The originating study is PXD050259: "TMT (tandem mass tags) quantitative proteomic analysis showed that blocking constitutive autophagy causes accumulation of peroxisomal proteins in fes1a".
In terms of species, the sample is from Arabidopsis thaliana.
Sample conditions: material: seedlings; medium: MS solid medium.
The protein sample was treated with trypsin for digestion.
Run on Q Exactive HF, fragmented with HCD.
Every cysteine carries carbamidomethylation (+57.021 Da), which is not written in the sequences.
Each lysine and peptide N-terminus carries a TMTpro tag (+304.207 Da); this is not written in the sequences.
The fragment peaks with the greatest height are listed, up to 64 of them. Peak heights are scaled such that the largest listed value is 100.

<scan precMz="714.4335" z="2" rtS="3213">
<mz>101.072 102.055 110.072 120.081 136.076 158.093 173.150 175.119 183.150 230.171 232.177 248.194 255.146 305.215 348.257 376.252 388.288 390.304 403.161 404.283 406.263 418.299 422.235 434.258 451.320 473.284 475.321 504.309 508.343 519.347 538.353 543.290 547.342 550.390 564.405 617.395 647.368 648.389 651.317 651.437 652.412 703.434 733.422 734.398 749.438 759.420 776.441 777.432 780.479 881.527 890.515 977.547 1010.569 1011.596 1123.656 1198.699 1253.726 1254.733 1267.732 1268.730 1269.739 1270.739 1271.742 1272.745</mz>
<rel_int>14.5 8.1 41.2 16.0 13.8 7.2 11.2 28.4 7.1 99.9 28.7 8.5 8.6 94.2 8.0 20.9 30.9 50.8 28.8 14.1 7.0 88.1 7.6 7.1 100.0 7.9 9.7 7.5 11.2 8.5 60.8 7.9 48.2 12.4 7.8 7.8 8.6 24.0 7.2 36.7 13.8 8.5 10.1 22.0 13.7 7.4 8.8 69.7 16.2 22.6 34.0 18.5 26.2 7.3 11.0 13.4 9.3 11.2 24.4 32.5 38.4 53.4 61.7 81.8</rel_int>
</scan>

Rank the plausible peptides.
IETELSK
Estimated probability: 98%
Other candidates: none found

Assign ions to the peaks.
102.055 = imm E; 305.215 = whole tag; 390.304 = a1+; 418.299 = b1+; 451.320 = y1+; 519.347 = a2+; 538.353 = y2+; 547.342 = b2+; 648.389 = b3+; 651.437 = y3+; 749.438 = a4+; 759.420 = b4-H2O+; 777.432 = b4+; 780.479 = y4+; 881.527 = y5+; 890.515 = b5+; 977.547 = b6+; 1010.569 = y6+